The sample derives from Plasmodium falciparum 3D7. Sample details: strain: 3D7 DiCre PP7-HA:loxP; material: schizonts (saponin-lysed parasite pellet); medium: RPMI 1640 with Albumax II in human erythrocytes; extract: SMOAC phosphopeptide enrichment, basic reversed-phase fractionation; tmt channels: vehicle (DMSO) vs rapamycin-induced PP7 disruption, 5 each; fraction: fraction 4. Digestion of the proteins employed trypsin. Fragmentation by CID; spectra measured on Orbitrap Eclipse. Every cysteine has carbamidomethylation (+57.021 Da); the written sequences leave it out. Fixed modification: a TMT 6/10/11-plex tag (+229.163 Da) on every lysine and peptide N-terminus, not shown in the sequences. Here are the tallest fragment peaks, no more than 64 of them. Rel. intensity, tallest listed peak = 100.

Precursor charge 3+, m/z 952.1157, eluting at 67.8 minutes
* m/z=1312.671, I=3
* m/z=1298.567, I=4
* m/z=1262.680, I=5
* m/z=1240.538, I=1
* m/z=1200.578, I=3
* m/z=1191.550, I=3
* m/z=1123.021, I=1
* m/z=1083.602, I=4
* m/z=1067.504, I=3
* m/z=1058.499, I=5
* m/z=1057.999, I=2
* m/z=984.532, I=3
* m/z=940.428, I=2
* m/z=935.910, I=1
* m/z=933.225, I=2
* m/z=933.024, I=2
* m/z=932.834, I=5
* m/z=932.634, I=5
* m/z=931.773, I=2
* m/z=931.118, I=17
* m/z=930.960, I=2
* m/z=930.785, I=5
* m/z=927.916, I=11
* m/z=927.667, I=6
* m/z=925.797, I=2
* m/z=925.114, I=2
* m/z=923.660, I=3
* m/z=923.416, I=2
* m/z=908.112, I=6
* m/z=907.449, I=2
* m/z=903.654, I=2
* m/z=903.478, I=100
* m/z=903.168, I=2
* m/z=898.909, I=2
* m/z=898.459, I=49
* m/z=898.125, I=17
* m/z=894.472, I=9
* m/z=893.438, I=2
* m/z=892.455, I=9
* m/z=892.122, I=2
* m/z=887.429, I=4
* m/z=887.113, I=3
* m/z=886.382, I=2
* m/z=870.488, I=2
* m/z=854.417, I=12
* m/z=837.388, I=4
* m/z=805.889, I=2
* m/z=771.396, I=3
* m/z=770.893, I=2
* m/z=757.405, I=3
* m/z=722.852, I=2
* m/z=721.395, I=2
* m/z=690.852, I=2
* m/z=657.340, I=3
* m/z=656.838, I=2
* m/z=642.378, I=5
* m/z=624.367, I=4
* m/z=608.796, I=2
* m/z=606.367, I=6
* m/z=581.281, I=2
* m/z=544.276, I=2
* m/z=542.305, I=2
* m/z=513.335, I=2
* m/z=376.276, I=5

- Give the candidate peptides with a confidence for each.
  M(+15.99)RLEQS(+79.97)EDLDNDVNLDEHK (confidence 99%)

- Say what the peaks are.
  376.28 y1+ +K | 513.34 y2+ +H | 642.38 y3+ +E | 757.41 y4+ +D | 870.49 y5+ +L | 984.53 y6+ +N | 1083.60 y7+ +V | 542.31 y7++ | 1312.67 y9+ +ND | 656.84 y9++ | 770.89 y11++ +LD | 886.38 b12++ | 935.91 b13++ +V | 624.37 y3-H2O+ | 608.80 b8-H3PO4++ | 722.85 b10-H3PO4++ | 837.39 b12-H3PO4++ | 1058.00 b16-H3PO4++ | 930.79 p-CH4SO+++ | 657.34 y9++ isotope | 771.40 y11++ isotope

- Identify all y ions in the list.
  y1, y2, y3, y4, y5, y6, y7, y9 and y11.

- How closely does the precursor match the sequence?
  m/z (calc) = 952.1159; error = -0.2 ppm.

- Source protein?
  Uncharacterized protein (PF3D7_1453200, Q8IKU5), residues 496 to 514.